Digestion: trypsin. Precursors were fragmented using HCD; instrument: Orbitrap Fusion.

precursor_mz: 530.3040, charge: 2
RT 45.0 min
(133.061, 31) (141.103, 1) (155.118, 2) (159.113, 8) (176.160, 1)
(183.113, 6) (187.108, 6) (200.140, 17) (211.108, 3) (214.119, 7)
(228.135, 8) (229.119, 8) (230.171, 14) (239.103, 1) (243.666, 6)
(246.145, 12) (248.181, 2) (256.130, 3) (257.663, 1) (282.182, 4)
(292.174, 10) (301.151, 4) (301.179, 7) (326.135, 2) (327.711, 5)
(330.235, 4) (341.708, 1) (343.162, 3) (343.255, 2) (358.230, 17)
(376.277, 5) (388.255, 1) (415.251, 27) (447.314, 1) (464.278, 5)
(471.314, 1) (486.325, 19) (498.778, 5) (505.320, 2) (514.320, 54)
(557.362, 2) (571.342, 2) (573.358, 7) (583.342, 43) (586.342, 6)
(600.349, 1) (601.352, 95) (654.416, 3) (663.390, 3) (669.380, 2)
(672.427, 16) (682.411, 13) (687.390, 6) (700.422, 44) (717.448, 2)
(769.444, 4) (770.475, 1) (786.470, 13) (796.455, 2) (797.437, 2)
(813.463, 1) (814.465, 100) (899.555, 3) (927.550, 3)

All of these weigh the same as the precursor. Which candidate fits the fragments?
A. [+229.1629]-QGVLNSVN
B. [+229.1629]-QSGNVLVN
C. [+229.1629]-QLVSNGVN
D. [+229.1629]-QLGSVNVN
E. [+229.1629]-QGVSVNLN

E
Matches among the b and y ions: 5 for A, 3 for B, 4 for C, 4 for D and 9 for E.

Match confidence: very strong
Matched peaks:
b6: 814.465
b4: 601.352
b3: 514.320
b5: 700.422
b4-H2O: 583.342
y1: 133.061
b2: 415.251
a3: 486.325
b1: 358.230
a5: 672.427
whole tag: 230.171
b5-H2O: 682.411
a6: 786.470
y2: 246.145
internal VS-CO: 159.113
y2-H2O: 228.135
y2-NH3: 229.119
a4: 573.358
internal VN: 214.119
internal VS: 187.108
internal SVN: 301.151
a1: 330.235
y3-NH3: 343.162
b7: 927.550
a7: 899.555
b6-NH3: 797.437
b6-H2O: 796.455